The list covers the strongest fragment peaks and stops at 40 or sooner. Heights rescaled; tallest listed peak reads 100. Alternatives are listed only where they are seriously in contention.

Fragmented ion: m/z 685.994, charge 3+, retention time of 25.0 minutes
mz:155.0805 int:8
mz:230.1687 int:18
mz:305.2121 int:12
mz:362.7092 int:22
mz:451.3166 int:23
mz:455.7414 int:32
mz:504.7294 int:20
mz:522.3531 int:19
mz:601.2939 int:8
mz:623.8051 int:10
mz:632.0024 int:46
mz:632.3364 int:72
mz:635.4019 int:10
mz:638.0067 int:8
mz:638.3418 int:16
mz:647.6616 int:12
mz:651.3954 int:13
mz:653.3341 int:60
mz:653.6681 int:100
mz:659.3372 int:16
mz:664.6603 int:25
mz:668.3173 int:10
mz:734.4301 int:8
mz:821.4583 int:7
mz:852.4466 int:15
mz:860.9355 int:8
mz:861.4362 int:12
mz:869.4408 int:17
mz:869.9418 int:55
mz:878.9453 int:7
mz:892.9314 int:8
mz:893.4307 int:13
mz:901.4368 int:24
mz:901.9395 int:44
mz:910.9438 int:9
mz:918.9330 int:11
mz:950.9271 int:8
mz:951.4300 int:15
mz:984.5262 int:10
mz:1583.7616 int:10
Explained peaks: 451.32 y1 +K(+304.21), 522.35 y2 +A, 651.40 y3 +E, 893.43 b5, 504.73 b6 2+ +D, 734.43 y4-CH4SO, 821.46 y5-CH4SO, 984.53 y6-CH4SO, 362.71 b4-H3PO4 2+, 455.74 b6-H3PO4 2+, 653.33 parent-H3PO4 3+, 664.66 parent-CH4SO 3+, 305.21 intact tag, 653.67 parent-H3PO4 3+ isotope
Call: (+304.21)-HRGS(+79.97)ADYSM(+15.99)EAK(+304.21)
Estimated confidence: 99%
PTMs: a TMTpro tag on the N-terminus, phosphorylation on S4, oxidation on M9 and a TMTpro tag on K12
Chemical formula: C71[13C]14H137N20[15N]4O30PS
Calculated mass: 2054.9742 Da
Intensity explained: 43%
Bond coverage: 5 of 11
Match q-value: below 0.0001
Measured neutral mass: 2054.960 Da

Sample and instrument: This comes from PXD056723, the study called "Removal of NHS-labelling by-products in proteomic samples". The study covers Homo sapiens and Bos taurus. Conditions of this sample: strain: Expi293; material: cell line tryptic peptides; treatment: pooled quench conditions; extract: phosphopeptide enriched (Zr IMAC); pooled channels: Tris, hydroxylamine, methylamine quench. The proteins were cleaved with trypsin. Measured on Orbitrap Ascend (HCD).